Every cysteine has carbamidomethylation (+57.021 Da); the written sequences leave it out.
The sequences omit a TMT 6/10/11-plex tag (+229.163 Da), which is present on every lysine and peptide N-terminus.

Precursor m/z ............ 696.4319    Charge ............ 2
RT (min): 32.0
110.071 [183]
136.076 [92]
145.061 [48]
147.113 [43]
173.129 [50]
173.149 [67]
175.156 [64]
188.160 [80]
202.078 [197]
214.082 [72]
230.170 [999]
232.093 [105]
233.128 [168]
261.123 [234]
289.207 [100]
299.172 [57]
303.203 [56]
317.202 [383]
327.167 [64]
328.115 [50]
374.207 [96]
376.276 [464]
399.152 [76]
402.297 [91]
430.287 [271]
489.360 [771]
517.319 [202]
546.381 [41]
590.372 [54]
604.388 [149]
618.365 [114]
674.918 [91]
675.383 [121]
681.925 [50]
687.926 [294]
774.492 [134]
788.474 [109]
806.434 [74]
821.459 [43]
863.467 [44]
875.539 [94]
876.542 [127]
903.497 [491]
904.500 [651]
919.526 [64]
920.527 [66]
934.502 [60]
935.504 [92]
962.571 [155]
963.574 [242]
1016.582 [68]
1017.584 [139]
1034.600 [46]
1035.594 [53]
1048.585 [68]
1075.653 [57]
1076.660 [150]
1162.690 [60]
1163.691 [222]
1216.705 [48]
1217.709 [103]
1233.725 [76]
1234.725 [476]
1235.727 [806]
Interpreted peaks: 376.28 [y1+ +K]; 489.36 [y2+ +L]; 604.39 [y3+ +D]; 774.49 [y5+ +GL]; 875.54 [y6+ +T]; 962.57 [y7+ +S]; 1075.65 [y8+ +L]; 317.20 [b1+ +S]; 430.29 [b2+ +L]; 517.32 [b3+ +S]; 618.37 [b4+ +T]; 675.38 [b5+ +G]; 788.47 [b6+ +L]; 903.50 [b7+ +D]; 1016.58 [b8+ +L]; 289.21 [a1+]; 590.37 [a4+]; 230.17 [whole tag]
Shortlist:
* SLSTGLDLK: almost certain
Formula: C56[13C]8H112N12[15N]2O19 | Calculated monoisotopic mass: 1390.8437 Da | Precursor mass error: +4.0 ppm | Explained intensity: 44% | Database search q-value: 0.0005 | Precursor neutral mass: 1390.849 Da

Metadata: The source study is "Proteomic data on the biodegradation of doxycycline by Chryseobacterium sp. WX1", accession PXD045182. The sample originates from Chryseobacterium sp. P567. Experimental condition: strain: WX1; material: cells; time: 24 h; medium: doxycycline degradation medium. The peptides result from digestion with trypsin. Instrument: Orbitrap Exploris 480; fragmentation: HCD.